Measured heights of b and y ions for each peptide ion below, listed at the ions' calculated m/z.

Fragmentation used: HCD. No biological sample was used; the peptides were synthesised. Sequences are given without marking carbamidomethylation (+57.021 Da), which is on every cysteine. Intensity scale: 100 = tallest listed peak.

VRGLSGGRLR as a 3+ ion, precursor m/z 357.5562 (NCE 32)
[408.246]=100.0 = y8^2
[175.119]=46.5 = y1
[426.282]=28.9 = b4
[392.233]=26.7 = b8^2
[288.203]=25.4 = y2
[313.198]=21.1 = b3
[323.193]=14.3 = y6^2
[645.379]=11.4 = y6
[379.735]=9.9 = y7^2
[256.177]=8.3 = b2
[513.314]=7.1 = b5
[627.357]=7.0 = b7
[279.677]=6.0 = y5^2
[570.336]=4.4 = b6
[558.347]=3.9 = y5
[448.775]=3.5 = b9^2
[257.161]=2.5 = b5^2
[251.166]=2.5 = y4^2
[815.485]=1.8 = y8
[222.656]=1.5 = y3^2
[758.463]=1.3 = y7
[285.672]=0.9 = b6^2
[144.605]=0.6 = y2^2
[213.645]=0.4 = b4^2

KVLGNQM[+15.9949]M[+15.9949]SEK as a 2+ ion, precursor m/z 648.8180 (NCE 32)
[1069.465]=100.0 = y9
[956.381]=59.4 = y8
[147.113]=49.9 = y1
[228.171]=40.0 = b2
[1168.534]=38.3 = y10
[341.255]=24.3 = b3
[899.360]=21.0 = y7
[535.236]=19.1 = y9^2
[785.317]=18.6 = y6
[450.184]=18.3 = y7^2

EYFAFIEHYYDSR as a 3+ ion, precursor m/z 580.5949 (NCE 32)
[262.151]=100.0 = y2
[615.283]=35.5 = y9^2
[650.801]=28.9 = y10^2
[420.685]=28.8 = y6^2
[703.305]=27.5 = y5
[969.406]=24.0 = y7
[840.363]=22.8 = y6
[541.749]=21.4 = y8^2
[540.241]=15.0 = y4
[724.336]=14.0 = y11^2
[485.207]=12.3 = y7^2
[293.113]=9.6 = b2
[1082.490]=6.8 = y8
[377.178]=5.7 = y3
[175.119]=5.0 = y1
[1229.559]=2.3 = y9
[440.182]=1.3 = b3
[805.867]=0.5 = y12^2
[1300.596]=0.4 = y10
[511.219]=0.3 = b4

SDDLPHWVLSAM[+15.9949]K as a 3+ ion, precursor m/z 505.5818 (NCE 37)
[203.066]=100.0 = b2
[318.093]=77.2 = b3
[494.258]=47.9 = y8^2
[850.449]=47.6 = y7
[452.217]=43.2 = y4
[294.148]=38.1 = y2
[565.301]=37.0 = y5
[542.784]=33.2 = y9^2
[147.113]=32.3 = y1
[664.370]=30.3 = y6
[365.185]=19.2 = y3
[987.508]=10.1 = y8
[1084.561]=4.7 = y9
[665.289]=3.5 = b6
[950.437]=2.6 = b8
[599.326]=2.6 = y10^2
[431.177]=2.5 = b4
[656.840]=2.1 = y11^2
[714.353]=1.9 = y12^2
[1063.521]=1.8 = b9
[532.264]=1.6 = b9^2
[528.230]=1.0 = b5

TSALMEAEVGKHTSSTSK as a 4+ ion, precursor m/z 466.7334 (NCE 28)
[746.359]=100.0 = y14^2
[466.743]=84.3 = y9^2
[680.839]=76.1 = y13^2
[616.318]=68.9 = y12^2
[747.363]=54.9 = y7
[516.278]=36.6 = y10^2
[580.799]=34.3 = y11^2
[189.087]=25.8 = b2
[802.901]=20.3 = y15^2
[497.908]=17.0 = y14^3
[535.603]=16.2 = y15^3
[147.113]=14.8 = y1
[610.304]=14.1 = y6
[932.480]=12.6 = y9
[373.208]=12.0 = b4
[260.124]=11.5 = b3
[559.282]=9.3 = b11^2
[559.282]=9.3 = y16^3
[374.185]=8.2 = y7^2
[509.257]=8.1 = y5
[234.145]=6.2 = y2
[411.214]=3.5 = y12^3
[1031.548]=3.0 = y10
[504.249]=2.7 = b5
[544.263]=2.7 = b16^3
[422.225]=2.7 = y4
[344.521]=2.3 = y10^3
[438.233]=2.1 = y8^2

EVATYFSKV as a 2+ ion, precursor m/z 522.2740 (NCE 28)
[480.282]=100.0 = y4
[815.430]=84.3 = y7
[643.345]=76.2 = y5
[333.213]=74.8 = y3
[246.181]=51.6 = y2
[744.393]=44.5 = y6
[229.118]=43.9 = b2
[118.086]=10.4 = y1
[322.176]=9.6 = y5^2
[300.155]=6.8 = b3
[372.700]=5.8 = y6^2
[401.203]=2.4 = b4
[914.498]=2.2 = y8
[408.219]=1.3 = y7^2
[564.266]=1.0 = b5

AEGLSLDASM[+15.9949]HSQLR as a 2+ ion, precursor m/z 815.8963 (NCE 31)
[258.108]=100.0 = b3
[1060.484]=63.7 = y9
[1260.600]=53.2 = y11
[945.457]=41.3 = y8
[630.804]=40.7 = y11^2
[715.856]=35.6 = y13^2
[640.353]=34.9 = y5
[874.420]=34.6 = y7
[503.294]=33.0 = y4
[201.087]=32.5 = b2
[1173.568]=27.6 = y10
[175.119]=17.9 = y1
[587.288]=16.1 = y10^2
[371.193]=12.9 = b4
[530.746]=12.8 = y9^2
[458.225]=12.6 = b5
[416.262]=12.1 = y3
[787.388]=11.2 = y6
[288.203]=11.2 = y2
[687.346]=10.6 = y12^2
[473.232]=8.8 = y8^2
[686.336]=7.4 = b7
[780.378]=6.8 = y14^2
[1430.706]=6.6 = y13
[757.373]=3.6 = b8
[571.309]=3.4 = b6
[1128.499]=3.0 = b11
[1456.674]=3.0 = b14
[437.714]=2.4 = y7^2
[1215.531]=2.2 = b12
[1343.590]=1.3 = b13
[1373.684]=1.3 = y12

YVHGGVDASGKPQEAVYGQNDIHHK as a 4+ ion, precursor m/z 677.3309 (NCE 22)
[660.329]=100.0 = y18^3
[769.709]=80.9 = y22^3
[815.395]=71.6 = y23^3
[818.397]=66.3 = y14^2
[400.198]=64.1 = b3
[798.394]=49.2 = b16^2
[728.336]=37.3 = b7
[748.860]=34.8 = b15^2
[556.268]=32.2 = y9^2
[284.172]=29.3 = y2
[263.139]=25.3 = b2
[808.384]=23.7 = b23^3
[545.934]=23.2 = y14^3
[536.265]=22.7 = b11^2
[750.701]=19.8 = y21^3
[948.465]=16.3 = y8
[474.736]=15.8 = y8^2
[763.385]=15.8 = y6
[499.576]=14.5 = b15^3
[854.070]=13.8 = b24^3
[147.113]=13.6 = y1
[267.661]=12.7 = y4^2
[943.427]=11.9 = b10
[457.219]=10.5 = b4
[421.231]=10.4 = y3
[649.342]=10.2 = y5
[879.926]=9.8 = b17^2
[382.196]=9.7 = y6^2
[1111.528]=9.5 = y9
[886.405]=9.1 = b9
[713.341]=8.7 = b14^2
[613.309]=8.6 = b6
[641.320]=8.6 = y11^2
[908.437]=8.2 = b18^2
[532.599]=7.2 = b16^3
[1087.001]=6.8 = b21^2
[475.897]=5.9 = b14^3
[534.315]=5.6 = y4
[605.802]=4.1 = y10^2
[446.225]=4.1 = y7^2
[588.632]=4.0 = y15^3

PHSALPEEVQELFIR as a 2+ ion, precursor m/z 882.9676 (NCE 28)
[1259.663]=100.0 = y10
[506.272]=56.3 = b5
[235.119]=54.8 = b2
[1530.816]=24.3 = y13
[393.188]=18.7 = b4
[834.441]=16.8 = y14^2
[1372.747]=11.3 = y11
[1443.784]=8.3 = y12
[322.151]=6.6 = b3
[1033.568]=4.0 = y8
[904.525]=3.4 = y7
[805.457]=2.8 = y6
[548.355]=2.5 = y4
[175.119]=2.5 = y1
[435.271]=2.4 = y3
[861.410]=1.9 = b8
[1162.610]=1.8 = y9
[960.479]=1.8 = b9
[288.203]=1.7 = y2
[630.335]=1.5 = y10^2
[732.367]=0.7 = b7
[677.398]=0.7 = y5
[1330.664]=0.7 = b12
[1477.732]=0.5 = b13
[1088.537]=0.5 = b10
[603.325]=0.5 = b6

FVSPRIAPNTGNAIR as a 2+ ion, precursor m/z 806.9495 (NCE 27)
[175.119]=100.0 = y1
[842.448]=64.1 = y8
[640.365]=59.1 = y12^2
[913.485]=47.0 = y9
[1438.780]=43.2 = b14
[663.352]=42.5 = b13^2
[771.451]=36.7 = b7
[247.144]=30.9 = b2
[1026.569]=28.6 = y10
[683.881]=21.2 = y13^2
[587.330]=15.8 = b5
[1254.659]=14.5 = b12
[700.414]=13.5 = b6
[334.176]=11.5 = b3
[288.203]=11.4 = y2

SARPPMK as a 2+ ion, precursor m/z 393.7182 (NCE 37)
[315.178]=100.0 = b3
[412.230]=48.7 = b4
[147.113]=23.9 = y1
[206.619]=20.5 = b4^2
[640.324]=10.2 = b6
[472.259]=9.3 = y4
[159.076]=7.5 = b2
[628.360]=7.0 = y5
[255.145]=6.6 = b5^2
[375.206]=5.6 = y3
[699.397]=4.6 = y6
[278.153]=3.4 = y2
[509.283]=1.3 = b5

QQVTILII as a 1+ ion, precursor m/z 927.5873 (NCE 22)
[796.493]=100.0 = b7
[683.409]=90.9 = b6
[570.325]=50.4 = b5
[457.241]=19.3 = b4
[356.193]=17.2 = b3
[572.402]=6.1 = y5
[257.124]=6.0 = b2